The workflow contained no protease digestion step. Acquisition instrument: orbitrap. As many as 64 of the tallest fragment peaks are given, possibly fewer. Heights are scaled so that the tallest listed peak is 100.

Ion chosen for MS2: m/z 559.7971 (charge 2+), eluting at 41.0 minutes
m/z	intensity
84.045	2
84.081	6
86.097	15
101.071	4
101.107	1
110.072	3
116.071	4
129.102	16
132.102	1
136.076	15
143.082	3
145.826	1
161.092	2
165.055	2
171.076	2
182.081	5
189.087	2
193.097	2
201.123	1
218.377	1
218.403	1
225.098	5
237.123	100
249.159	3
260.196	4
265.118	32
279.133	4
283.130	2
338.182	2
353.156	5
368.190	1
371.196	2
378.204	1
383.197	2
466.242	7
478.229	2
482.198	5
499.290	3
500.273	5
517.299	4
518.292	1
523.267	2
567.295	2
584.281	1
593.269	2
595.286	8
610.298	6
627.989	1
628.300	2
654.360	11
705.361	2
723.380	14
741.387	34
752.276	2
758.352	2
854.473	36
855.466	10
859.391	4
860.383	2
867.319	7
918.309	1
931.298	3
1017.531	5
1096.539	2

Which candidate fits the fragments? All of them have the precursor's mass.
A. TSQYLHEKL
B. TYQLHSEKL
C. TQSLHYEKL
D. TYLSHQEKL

D, TYLSHQEKL. Series b and y, matched ions: 5 for A, 6 for B, 5 for C and 11 for D.

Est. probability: 99%
Ion assignments:
Imm-E-H2O 84.045
Imm-K-NH3 84.081
Imm-L/I 86.097
Imm-Q 101.071
Imm-K 101.107
Imm-H 110.072
y1 132.102
Imm-Y 136.076
int. LS 201.123
int. SH 225.098
a2 237.123
y2 260.196
b2 265.118
int. LSH 338.182
int. SHQ 353.156
y6++ 371.196
b3 378.204
int. LSHQ 466.242
int. SHQE 482.198
y4-H2O 499.290
y4-NH3 500.273
y4 517.299
b5-H2O 584.281
y5 654.360
y6-H2O 723.380
y6 741.387
y7 854.473
b7 859.391
y8 1017.531